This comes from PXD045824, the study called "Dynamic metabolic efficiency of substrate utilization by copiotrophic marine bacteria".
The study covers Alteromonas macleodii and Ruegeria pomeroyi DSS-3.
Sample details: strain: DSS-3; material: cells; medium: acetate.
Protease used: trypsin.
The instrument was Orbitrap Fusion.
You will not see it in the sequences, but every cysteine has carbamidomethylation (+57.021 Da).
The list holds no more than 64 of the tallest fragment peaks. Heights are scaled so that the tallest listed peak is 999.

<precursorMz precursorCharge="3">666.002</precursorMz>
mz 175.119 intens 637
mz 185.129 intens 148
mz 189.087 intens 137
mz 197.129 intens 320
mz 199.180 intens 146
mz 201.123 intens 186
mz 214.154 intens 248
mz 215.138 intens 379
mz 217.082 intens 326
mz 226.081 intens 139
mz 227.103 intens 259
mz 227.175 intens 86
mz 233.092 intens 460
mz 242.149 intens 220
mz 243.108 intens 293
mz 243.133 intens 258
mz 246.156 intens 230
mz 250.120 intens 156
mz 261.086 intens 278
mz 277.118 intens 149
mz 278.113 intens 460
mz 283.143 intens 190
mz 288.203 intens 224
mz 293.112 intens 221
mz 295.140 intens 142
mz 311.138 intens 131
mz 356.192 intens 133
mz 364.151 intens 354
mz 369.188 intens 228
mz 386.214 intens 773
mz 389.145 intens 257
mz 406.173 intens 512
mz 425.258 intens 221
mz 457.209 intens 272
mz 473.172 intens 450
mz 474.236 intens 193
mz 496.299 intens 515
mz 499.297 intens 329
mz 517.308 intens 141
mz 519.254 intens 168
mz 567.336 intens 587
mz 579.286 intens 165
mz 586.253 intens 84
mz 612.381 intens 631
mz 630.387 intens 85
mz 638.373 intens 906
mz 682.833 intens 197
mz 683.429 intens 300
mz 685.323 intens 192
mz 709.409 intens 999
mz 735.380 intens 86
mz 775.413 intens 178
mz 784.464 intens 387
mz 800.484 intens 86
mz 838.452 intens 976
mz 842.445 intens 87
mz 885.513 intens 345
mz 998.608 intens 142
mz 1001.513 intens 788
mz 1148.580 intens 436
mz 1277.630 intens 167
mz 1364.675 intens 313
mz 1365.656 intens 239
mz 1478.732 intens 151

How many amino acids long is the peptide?
17 residues long.

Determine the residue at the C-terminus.
Arginine, symbol R.

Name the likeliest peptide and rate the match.
#1 YNQLLSEFYEAAAAHLR (prob. 0.99)

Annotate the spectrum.
175.119 [y1]; 189.087 [internal-SE-CO]; 199.180 [internal-LL-CO]; 201.123 [internal-LS]; 214.154 [internal-QL-CO]; 217.082 [internal-SE]; 227.175 [internal-LL]; 242.149 [internal-QL]; 243.108 [internal-NQ]; 250.120 [a2]; 261.086 [b2-NH3]; 277.118 [internal-EF]; 278.113 [b2]; 283.143 [internal-FY-CO]; 288.203 [y2]; 293.112 [internal-YE]; 311.138 [internal-FY]; 356.192 [internal-NQL]; 364.151 [internal-SEF]; 389.145 [b3-NH3]; 406.173 [b3]; 425.258 [y3]; 496.299 [y4]; 519.254 [b4]; 567.336 [y5]; 638.373 [y6]; 682.833 [y12²⁺]; 709.409 [y7]; 838.452 [y8]; 1001.513 [y9]; 1148.580 [y10]; 1277.630 [y11]
Likely co-fragmented peptide: ELAPEMDIVITTALIPNR, 3+, precursor 666.03. Ions: 243.133 [b2]; 386.214 [y3]; 499.297 [y4]; 612.381 [y5]; 784.464 [y7]; 885.513 [y8]